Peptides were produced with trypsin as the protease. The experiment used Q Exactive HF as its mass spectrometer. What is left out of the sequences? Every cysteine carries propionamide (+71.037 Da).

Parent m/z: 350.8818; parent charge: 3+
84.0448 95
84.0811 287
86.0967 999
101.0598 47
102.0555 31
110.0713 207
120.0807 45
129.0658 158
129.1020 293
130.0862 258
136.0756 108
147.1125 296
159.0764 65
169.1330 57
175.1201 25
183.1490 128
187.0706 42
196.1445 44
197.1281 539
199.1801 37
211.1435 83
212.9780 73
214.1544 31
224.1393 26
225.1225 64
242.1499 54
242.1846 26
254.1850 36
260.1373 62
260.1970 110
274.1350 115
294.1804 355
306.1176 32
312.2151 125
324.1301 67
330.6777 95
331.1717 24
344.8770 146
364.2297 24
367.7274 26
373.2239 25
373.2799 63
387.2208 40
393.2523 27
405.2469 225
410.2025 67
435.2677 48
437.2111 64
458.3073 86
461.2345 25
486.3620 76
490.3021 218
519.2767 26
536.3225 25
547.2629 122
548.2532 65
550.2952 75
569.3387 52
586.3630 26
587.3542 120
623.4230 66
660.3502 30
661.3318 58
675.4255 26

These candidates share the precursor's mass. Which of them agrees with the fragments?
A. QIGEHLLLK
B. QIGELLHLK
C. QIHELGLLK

The peptide is QIGEHLLLK (A).

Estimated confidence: 0.99
Peak labels: immonium E-H2O (84.0448) | immonium K-NH3 (84.0811) | immonium L/I (86.0967) | immonium E (102.0555) | immonium H (110.0713) | y1-H2O (129.1020) | y1-NH3 (130.0862) | y1 (147.1125) | int GE-CO (159.0764) | int GE (187.0706) | a2 (214.1544) | b2-H2O (224.1393) | b2-NH3 (225.1225) | b2 (242.1499) | y2-H2O (242.1846) | y2 (260.1970) | b5-H2O 2+ (274.1350) | int GEH-H2O (306.1176) | y5 2+ (312.2151) | int GEH (324.1301) | b6-H2O 2+ (330.6777) | b6-NH3 2+ (331.1717) | precursor-H2O 3+ (344.8770) | y6-H2O 2+ (367.7274) | y3 (373.2799) | b7-H2O 2+ (387.2208) | y7 2+ (405.2469) | b4-H2O (410.2025) | int IGEH (437.2111) | y4 (486.3620) | b5-H2O (547.2629) | y5 (623.4230) | b6-H2O (660.3502) | b6-NH3 (661.3318)